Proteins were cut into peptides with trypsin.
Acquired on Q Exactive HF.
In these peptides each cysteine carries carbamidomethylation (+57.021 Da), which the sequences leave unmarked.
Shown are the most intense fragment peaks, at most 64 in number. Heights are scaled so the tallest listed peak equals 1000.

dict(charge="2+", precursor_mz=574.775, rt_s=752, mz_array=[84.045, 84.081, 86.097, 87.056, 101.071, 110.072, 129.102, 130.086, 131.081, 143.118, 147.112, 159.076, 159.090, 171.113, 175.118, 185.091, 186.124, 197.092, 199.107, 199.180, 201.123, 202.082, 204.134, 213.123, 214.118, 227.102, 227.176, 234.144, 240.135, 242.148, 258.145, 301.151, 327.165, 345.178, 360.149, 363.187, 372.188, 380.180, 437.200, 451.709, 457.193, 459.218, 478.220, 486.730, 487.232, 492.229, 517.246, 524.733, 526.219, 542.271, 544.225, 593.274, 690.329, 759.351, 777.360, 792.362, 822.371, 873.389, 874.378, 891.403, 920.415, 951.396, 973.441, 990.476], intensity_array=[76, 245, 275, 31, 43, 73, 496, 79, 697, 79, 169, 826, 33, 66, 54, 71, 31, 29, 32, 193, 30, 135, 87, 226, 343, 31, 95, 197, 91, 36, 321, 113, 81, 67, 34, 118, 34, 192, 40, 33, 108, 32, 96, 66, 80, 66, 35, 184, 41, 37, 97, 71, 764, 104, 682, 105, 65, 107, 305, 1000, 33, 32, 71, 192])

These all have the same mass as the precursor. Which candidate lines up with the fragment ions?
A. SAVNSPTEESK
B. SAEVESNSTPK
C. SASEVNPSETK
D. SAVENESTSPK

Answer: A, SAVNSPTEESK.

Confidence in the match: firm
Assigned peaks: 147.112 is y1 | 234.144 is y2 | 363.187 is y3 | 492.229 is y4 | 593.274 is y5 | 690.329 is y6 | 777.360 is y7 | 891.403 is y8 | 990.476 is y9 | 159.076 is b2 | 258.145 is b3 | 372.188 is b4 | 459.218 is b5 | 129.102 is y1-18 | 130.086 is y1-17 | 345.178 is y3-18 | 759.351 is y7-18 | 380.180 is y7-18^2 | 873.389 is y8-18 | 874.378 is y8-17 | 437.200 is y8-18^2 | 973.441 is y9-17 | 486.730 is y9-18^2 | 240.135 is b3-18 | 131.081 is a2 | 143.118 is int. AV-28 | 171.113 is int. AV | 185.091 is int. SP | 186.124 is int. VN-28 | 199.107 is int. PT | 202.082 is int. NS | 214.118 is int. VN | 301.151 is int. VNS | 457.193 is int. PTEE | 544.225 is int. PTEES | 84.045 is imm(E-18) | 84.081 is imm(K-17) | 87.056 is imm(N) | 487.232 is y9-18^2+i